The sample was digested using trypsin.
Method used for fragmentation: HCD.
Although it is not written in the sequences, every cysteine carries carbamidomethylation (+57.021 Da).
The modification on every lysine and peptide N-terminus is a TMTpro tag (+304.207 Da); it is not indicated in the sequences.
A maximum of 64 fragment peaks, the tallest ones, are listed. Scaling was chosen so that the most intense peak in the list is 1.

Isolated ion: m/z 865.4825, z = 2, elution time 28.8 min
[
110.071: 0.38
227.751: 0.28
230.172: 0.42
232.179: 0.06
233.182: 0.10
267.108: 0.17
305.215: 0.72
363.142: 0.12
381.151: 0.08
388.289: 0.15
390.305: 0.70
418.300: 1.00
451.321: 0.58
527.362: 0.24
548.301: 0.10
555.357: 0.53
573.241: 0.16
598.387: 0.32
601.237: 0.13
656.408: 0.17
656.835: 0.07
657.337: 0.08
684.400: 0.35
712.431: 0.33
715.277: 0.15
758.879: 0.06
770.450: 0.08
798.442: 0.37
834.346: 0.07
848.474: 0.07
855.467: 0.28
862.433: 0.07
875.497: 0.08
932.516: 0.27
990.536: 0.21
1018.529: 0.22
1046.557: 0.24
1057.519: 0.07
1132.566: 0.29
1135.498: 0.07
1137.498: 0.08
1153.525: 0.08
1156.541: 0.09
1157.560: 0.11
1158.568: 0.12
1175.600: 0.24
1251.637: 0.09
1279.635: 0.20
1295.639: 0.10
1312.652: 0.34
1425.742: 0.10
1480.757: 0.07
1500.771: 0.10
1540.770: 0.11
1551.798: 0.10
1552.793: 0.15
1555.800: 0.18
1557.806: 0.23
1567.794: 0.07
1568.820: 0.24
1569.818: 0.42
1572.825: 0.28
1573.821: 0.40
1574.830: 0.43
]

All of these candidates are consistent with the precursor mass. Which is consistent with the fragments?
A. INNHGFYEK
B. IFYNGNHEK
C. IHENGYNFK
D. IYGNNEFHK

Candidate C, IHENGYNFK.

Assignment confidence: 0.99
Peak identities: 110.071: imm H, 267.108: internal-HE, 305.215: intact tag, 363.142: internal-HEN-H2O, 381.151: internal-HEN, 390.305: a1, 418.300: b1, 451.321: y1, 527.362: a2, 555.357: b2, 598.387: y2, 656.408: a3, 656.835: y8^2+, 657.337: y8^2+ iso1, 684.400: b3, 712.431: y3, 770.450: a4, 798.442: b4, 855.467: b5, 875.497: y4, 932.516: y5, 990.536: a6, 1018.529: b6, 1046.557: y6, 1132.566: b7, 1158.568: y7-NH3, 1175.600: y7, 1251.637: a8, 1279.635: b8, 1295.639: y8-NH3, 1312.652: y8